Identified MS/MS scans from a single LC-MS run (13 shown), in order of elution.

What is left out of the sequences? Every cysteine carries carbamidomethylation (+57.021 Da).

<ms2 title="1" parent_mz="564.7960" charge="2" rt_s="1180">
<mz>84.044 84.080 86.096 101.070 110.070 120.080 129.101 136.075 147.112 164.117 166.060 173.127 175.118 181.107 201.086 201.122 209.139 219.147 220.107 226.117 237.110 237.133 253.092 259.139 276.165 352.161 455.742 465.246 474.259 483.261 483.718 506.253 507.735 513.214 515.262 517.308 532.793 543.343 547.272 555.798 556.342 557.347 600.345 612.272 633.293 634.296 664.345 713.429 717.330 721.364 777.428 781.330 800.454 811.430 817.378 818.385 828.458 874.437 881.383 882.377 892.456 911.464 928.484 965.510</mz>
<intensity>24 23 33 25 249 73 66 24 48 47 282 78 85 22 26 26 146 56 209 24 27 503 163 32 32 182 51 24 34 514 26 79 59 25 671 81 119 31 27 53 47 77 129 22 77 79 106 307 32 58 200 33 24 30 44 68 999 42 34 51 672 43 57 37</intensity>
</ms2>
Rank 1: VHDLM(ox)LQTR
Match confidence: 99%
Formula: C47H81N15O15S
Monoisotopic mass: 1127.5757 Da
Mass error: +1.5 ppm
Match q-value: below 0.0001
Fragment matches: 84.044: immonium Q-NH3, 86.096: immonium L/I, 101.070: immonium Q, 110.070: immonium H, 175.118: y1, 209.139: a2, 237.133: b2, 253.092: internal HD, 259.139: y2-NH3, 276.165: y2, 352.161: b3, 465.246: b4, 483.261: y8-CH4SO^2, 506.253: y8-H2O^2, 513.214: internal HDLM(ox), 515.262: y8^2, 517.308: y4, 532.793: precursor-CH4SO^2, 555.798: precursor-H2O^2, 600.345: y5-CH4SO, 612.272: b5, 664.345: y5, 713.429: y6-CH4SO, 777.428: y6, 828.458: y7-CH4SO, 874.437: y7-H2O, 892.456: y7, 965.510: y8-CH4SO

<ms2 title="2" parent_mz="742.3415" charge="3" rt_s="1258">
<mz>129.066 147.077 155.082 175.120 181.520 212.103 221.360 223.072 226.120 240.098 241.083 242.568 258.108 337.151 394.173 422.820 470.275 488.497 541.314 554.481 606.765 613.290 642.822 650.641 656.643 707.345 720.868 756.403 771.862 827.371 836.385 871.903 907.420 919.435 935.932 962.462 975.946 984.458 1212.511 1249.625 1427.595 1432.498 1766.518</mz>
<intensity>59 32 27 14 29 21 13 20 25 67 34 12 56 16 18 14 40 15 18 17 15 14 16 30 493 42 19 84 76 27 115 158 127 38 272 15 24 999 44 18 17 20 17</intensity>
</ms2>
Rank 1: EQPGAAEEEREQDSQAPTPR
Match confidence: 99%
Formula: C89H141N29O38
Monoisotopic mass: 2223.9992 Da
Mass error: +1.5 ppm
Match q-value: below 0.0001
Fragment matches: 129.066: internal GA, 155.082: internal PG, 175.120: y1, 226.120: internal QP, 240.098: b2-H2O, 241.083: b2-NH3, 258.108: b2, 337.151: b3-H2O, 394.173: b4-H2O, 470.275: y4, 541.314: y5, 642.822: y11^2, 656.643: y18^3, 707.345: y12^2, 756.403: y7, 771.862: y13^2, 827.371: y14-H2O^2, 836.385: y14^2, 871.903: y15^2, 907.420: y16^2, 935.932: y17^2, 975.946: y18-NH3^2, 984.458: y18^2

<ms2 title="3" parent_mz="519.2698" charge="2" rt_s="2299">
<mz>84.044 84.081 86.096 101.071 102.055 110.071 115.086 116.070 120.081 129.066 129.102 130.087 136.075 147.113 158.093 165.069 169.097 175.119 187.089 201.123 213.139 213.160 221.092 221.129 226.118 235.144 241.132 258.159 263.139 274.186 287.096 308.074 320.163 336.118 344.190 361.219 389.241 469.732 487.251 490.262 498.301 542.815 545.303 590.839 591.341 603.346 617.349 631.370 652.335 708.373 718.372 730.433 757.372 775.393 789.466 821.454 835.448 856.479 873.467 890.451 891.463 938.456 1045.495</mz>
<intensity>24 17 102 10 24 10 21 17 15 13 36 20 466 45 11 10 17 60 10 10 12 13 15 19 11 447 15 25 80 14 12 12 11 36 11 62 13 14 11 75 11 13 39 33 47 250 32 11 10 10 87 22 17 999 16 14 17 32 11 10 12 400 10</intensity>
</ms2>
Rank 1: VYGDLESVR
Match confidence: 99%
Formula: C45H72N12O16
Monoisotopic mass: 1036.5189 Da
Mass error: +5.9 ppm
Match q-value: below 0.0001
Fragment matches: 84.044: immonium E-H2O, 86.096: immonium L/I, 102.055: immonium E, 136.075: immonium Y, 158.093: y1-NH3, 175.119: y1, 221.092: internal YG, 235.144: a2, 263.139: b2, 274.186: y2, 320.163: b3, 336.118: internal YGD, 344.190: y3-NH3, 361.219: y3, 469.732: y8^2, 490.262: y4, 603.346: y5, 718.372: y6, 775.393: y7, 938.456: y8

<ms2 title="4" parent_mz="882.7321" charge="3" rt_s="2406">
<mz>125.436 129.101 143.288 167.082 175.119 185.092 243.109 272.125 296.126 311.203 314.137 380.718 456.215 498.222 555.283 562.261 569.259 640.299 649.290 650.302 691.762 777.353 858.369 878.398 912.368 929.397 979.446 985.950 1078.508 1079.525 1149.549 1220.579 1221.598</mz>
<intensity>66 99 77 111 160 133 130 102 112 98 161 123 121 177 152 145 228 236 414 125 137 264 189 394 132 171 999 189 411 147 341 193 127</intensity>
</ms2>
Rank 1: NQQEDSGVAPSPSEAAVTTQSGGEGSR
Match confidence: 90%
Formula: C104H168N34O47
Monoisotopic mass: 2645.1801 Da
Mass error: -2.1 ppm
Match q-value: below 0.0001
Fragment matches: 167.082: internal PS-H2O, 175.119: y1, 185.092: internal PS, 243.109: b2, 272.125: internal SPS, 296.126: internal PSE-H2O, 314.137: internal PSE, 498.222: internal PSPSE, 562.261: y6, 569.259: internal PSPSEA, 649.290: y7, 777.353: y8, 878.398: y9, 912.368: b9-NH3, 929.397: b9, 979.446: y10, 1078.508: y11, 1149.549: y12, 1220.579: y13

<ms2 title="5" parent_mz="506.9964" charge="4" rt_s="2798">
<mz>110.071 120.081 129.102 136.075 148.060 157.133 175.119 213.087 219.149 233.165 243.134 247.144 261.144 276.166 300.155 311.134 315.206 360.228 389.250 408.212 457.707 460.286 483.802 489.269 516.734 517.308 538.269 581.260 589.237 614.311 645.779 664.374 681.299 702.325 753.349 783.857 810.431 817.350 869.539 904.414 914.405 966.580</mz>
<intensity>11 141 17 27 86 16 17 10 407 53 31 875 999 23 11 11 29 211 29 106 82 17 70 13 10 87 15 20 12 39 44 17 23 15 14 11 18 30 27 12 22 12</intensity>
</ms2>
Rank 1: LADMQHAHQEEAFGALTR
Match confidence: 90%
Formula: C86H133N27O28S
Monoisotopic mass: 2023.9534 Da
Mass error: +1.5 ppm
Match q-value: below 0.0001
Fragment matches: 110.071: immonium H, 120.081: immonium F, 157.133: a2, 175.119: y1, 276.166: y2, 300.155: b3, 389.250: y3, 460.286: y4, 516.734: b9^2, 517.308: y5, 581.260: b10^2, 645.779: b11^2, 664.374: y6, 681.299: b12^2, 904.414: b8

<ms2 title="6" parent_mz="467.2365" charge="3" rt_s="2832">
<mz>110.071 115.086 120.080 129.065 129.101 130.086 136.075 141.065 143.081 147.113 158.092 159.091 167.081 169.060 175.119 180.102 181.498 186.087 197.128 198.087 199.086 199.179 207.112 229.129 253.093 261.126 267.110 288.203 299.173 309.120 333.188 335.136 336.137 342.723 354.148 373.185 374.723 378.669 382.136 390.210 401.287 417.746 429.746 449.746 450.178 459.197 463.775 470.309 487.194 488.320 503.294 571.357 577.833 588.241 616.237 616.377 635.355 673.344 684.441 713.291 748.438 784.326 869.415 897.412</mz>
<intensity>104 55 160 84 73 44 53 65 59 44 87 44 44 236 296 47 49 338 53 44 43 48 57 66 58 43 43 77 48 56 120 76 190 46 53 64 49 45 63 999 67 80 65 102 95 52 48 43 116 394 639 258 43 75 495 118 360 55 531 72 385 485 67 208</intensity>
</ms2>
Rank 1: SFDHEPALLGSAR
Match confidence: 99%
Formula: C61H94N18O20
Monoisotopic mass: 1398.6892 Da
Mass error: -1.1 ppm
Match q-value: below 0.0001
Fragment matches: 110.071: immonium H, 120.080: immonium F, 158.092: y1-NH3, 175.119: y1, 207.112: a2, 229.129: y2-NH3, 253.093: internal DH, 267.110: internal HE, 333.188: y3, 373.185: y4-NH3, 382.136: internal DHE, 390.210: y4, 459.197: a4, 487.194: b4, 503.294: y5, 588.241: a5, 616.237: b5, 616.377: y6, 713.291: b6, 784.326: b7, 869.415: a8, 897.412: b8
Likely also present: GQLM(ox)SLLR [z=2] - 186.087: b2, 288.203: y2, 299.173: b3, 401.287: y3, 488.320: y4, 635.355: y5, 748.438: y6

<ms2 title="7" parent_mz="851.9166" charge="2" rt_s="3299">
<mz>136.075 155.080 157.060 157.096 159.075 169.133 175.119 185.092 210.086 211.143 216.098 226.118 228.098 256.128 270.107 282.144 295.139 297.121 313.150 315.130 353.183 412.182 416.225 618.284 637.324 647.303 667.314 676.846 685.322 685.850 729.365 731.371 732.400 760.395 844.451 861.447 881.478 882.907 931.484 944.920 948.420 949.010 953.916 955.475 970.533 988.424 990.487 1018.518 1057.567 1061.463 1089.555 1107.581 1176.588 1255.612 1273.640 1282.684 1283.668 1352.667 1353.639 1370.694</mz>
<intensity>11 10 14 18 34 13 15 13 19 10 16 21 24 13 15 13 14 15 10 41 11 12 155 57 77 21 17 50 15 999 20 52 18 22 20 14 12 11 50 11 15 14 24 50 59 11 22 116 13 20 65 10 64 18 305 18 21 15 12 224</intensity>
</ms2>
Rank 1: ASSSPPSASSLLSDGPSR
Match confidence: 99%
Formula: C69H115N21O29
Monoisotopic mass: 1701.8170 Da
Mass error: +1.0 ppm
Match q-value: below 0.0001
Fragment matches: 155.080: internal GP, 157.096: internal SP-CO, 159.075: b2, 175.119: y1, 185.092: internal SP, 228.098: b3-H2O, 256.128: internal PSA, 270.107: internal DGP, 282.144: internal SPP, 315.130: b4-H2O, 353.183: internal PPSA, 412.182: b5-H2O, 416.225: y4, 618.284: y6, 637.324: y13^2, 676.846: y14-H2O^2, 685.322: b8, 685.850: y14^2, 729.365: y15^2, 731.371: y7, 844.451: y8, 931.484: y9, 1018.518: y10, 1089.555: y11, 1176.588: y12, 1273.640: y13, 1370.694: y14
Likely also present: SQGGQQYFHGAYSHASGAASQPGASPLLQGGTER [z=4] - 216.098: b2, 760.395: y7, 970.533: y9, 1057.567: y10, 1282.684: y13

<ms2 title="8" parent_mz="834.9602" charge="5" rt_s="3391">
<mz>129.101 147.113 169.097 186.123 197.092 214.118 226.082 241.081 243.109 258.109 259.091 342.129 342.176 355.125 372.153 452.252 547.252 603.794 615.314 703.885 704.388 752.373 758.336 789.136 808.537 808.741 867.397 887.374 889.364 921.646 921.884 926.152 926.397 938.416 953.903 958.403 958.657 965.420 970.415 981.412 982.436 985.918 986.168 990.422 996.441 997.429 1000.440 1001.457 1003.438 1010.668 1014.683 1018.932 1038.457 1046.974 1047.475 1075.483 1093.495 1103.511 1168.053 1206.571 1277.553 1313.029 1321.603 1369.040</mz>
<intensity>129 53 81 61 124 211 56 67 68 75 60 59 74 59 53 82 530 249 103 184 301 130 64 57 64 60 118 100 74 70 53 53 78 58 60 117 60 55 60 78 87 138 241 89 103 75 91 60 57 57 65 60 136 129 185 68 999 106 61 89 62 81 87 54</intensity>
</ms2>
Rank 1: VNQEEEEDKEETDDM(ox)QLEEKEQQDLPEDHYGTFK
Match confidence: 90%
Formula: C173H260N44O74S
Monoisotopic mass: 4169.7655 Da
Mass error: -0.2 ppm
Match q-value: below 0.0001
Fragment matches: 129.101: y1-H2O, 147.113: y1, 186.123: a2, 197.092: b2-NH3, 214.118: b2, 241.081: internal EE-H2O, 243.109: internal NQ, 258.109: internal QE, 259.091: internal EE, 342.129: internal PED, 342.176: b3, 372.153: internal NQE, 452.252: y4, 547.252: y9^2, 603.794: y10^2, 615.314: y5, 752.373: y6, 867.397: y7, 996.441: y8, 1038.457: y17-NH3^2, 1046.974: y17^2, 1047.475: y17^2+i, 1075.483: y9-H2O, 1093.495: y9, 1103.511: y18^2, 1206.571: y10, 1321.603: y11

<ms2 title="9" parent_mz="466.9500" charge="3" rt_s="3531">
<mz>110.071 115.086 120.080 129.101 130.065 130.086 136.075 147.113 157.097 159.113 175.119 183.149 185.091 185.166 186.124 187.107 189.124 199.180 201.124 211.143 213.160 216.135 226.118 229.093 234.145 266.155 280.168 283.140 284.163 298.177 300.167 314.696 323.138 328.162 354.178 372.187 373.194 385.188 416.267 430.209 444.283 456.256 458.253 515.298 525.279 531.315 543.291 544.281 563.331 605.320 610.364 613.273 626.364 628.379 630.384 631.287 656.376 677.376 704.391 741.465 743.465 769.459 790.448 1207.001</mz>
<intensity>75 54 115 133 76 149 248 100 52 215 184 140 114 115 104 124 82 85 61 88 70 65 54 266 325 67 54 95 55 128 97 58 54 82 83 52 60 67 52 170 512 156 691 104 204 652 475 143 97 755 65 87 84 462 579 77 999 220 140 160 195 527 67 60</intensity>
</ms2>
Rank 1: ARVESLLVSPISK
Match confidence: 99%
Formula: C62H111N17O19
Monoisotopic mass: 1397.8242 Da
Mass error: +2.8 ppm
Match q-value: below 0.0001
Fragment matches: 129.101: y1-H2O, 130.086: y1-NH3, 147.113: y1, 157.097: internal SP-CO, 159.113: internal VS-CO, 183.149: internal PI-CO, 185.091: internal SP, 185.166: internal LV-CO, 187.107: internal VS, 201.124: internal SL, 211.143: internal PI, 213.160: internal LV, 216.135: y2-H2O, 234.145: y2, 280.168: internal SPI-H2O, 284.163: internal VSP, 298.177: internal SPI, 444.283: y4, 456.256: b4, 515.298: a5, 525.279: b5-H2O, 531.315: y5, 543.291: b5, 628.379: a6, 630.384: y6, 656.376: b6, 741.465: a7, 743.465: y7, 769.459: b7

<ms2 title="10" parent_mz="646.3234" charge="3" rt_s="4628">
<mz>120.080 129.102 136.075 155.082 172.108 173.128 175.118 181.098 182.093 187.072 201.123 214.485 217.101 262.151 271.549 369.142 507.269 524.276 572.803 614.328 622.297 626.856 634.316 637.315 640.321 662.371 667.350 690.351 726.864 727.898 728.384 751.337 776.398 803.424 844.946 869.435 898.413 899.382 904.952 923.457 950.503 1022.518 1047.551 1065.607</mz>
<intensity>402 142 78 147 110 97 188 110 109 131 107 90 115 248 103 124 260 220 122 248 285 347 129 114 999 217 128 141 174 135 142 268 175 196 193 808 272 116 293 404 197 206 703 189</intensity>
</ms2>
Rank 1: QAGEVLRADVFEDFQGR
Match confidence: 99%
Formula: C84H129N25O28
Monoisotopic mass: 1935.9439 Da
Mass error: +2.3 ppm
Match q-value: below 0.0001
Fragment matches: 120.080: immonium F, 172.108: a2, 175.118: y1, 182.093: b2-H2O, 187.072: internal GE, 369.142: b4-NH3, 507.269: y4, 622.297: y5, 640.321: precursor-H2O^3, 726.864: y12^2, 751.337: y6, 776.398: y13^2, 869.435: y15^2, 898.413: y7, 904.952: y16^2, 923.457: b9-NH3, 1022.518: b10-NH3

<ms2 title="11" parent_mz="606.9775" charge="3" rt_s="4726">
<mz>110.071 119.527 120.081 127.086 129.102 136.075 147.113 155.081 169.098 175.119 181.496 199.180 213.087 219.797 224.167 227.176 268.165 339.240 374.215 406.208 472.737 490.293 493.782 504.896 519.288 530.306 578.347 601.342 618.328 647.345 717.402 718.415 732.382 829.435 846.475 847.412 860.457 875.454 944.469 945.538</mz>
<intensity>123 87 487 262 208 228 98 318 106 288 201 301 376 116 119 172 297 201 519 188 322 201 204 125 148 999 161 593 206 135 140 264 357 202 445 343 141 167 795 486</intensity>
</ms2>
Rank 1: LSQLAFGSAPDMAGVAAGR
Match confidence: 90%
Formula: C78H127N23O25S
Monoisotopic mass: 1817.9094 Da
Mass error: +0.7 ppm
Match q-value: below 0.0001
Fragment matches: 120.081: immonium F, 169.098: internal AP, 175.119: y1, 213.087: internal PD, 374.215: y4, 472.737: y10^2, 530.306: y6, 601.342: y7, 717.402: b7, 732.382: y8, 847.412: y9, 875.454: b9, 944.469: y10

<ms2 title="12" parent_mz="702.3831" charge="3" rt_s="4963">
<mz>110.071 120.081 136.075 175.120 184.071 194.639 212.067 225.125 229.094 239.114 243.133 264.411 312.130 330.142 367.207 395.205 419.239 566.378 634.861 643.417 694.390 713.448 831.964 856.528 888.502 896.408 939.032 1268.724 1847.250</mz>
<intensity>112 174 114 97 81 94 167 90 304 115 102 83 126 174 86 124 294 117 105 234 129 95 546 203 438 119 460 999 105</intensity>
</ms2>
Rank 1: NNTLGVTHPDTVNVELLLR
Match confidence: 90%
Formula: C91H153N27O30
Monoisotopic mass: 2104.1277 Da
Mass error: -0.1 ppm
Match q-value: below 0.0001
Fragment matches: 110.071: immonium H, 175.120: y1, 212.067: b2-NH3, 225.125: internal EL-H2O, 229.094: b2, 239.114: internal TH, 243.133: internal EL, 312.130: b3-H2O, 330.142: b3, 395.205: internal GVTH, 634.861: y11^2, 643.417: y5, 694.390: y12-H2O^2, 831.964: y15^2, 856.528: y7, 888.502: y16^2, 939.032: y17^2, 1268.724: y11

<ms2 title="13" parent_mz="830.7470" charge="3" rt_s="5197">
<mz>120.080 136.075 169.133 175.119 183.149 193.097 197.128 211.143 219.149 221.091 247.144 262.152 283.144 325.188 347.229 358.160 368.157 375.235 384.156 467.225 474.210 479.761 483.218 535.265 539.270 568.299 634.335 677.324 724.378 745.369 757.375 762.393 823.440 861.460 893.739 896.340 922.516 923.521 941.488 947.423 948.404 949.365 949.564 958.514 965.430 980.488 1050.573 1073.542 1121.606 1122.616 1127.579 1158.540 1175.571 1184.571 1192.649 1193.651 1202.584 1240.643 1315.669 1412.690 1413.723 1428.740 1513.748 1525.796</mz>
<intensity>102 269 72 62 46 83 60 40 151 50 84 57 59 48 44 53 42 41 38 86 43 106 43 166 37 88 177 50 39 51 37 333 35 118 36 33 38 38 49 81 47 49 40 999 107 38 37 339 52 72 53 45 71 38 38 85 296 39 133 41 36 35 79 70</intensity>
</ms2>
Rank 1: FVSSANASNSPLLEDPVQVCLSR
Match confidence: 99%
Formula: C106H172N30O37S
Monoisotopic mass: 2489.2220 Da
Mass error: -1.2 ppm
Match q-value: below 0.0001
Fragment matches: 120.080: immonium F, 169.133: internal PV-CO, 175.119: y1, 183.149: internal PL-CO, 197.128: internal PV, 211.143: internal PL, 219.149: a2, 247.144: b2, 262.152: y2, 325.188: internal PVQ, 358.160: internal LED, 375.235: y3, 479.761: y8^2, 535.265: y4, 568.299: internal PLLED, 634.335: y5, 677.324: b7, 745.369: y6-NH3, 762.393: y6, 861.460: y7, 941.488: y8-NH3, 947.423: b10-H2O, 948.404: b10-NH3, 958.514: y8, 965.430: b10, 1073.542: y9, 1158.540: b12-NH3, 1175.571: b12, 1184.571: y10-H2O, 1202.584: y10, 1315.669: y11, 1428.740: y12, 1525.796: y13

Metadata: Species of origin: Toxoplasma gondii ME49. Sample details: strain: ME49; extract: in-gel tryptic digest. The peptides result from digestion with trypsin. Acquisition was done on Orbitrap Eclipse.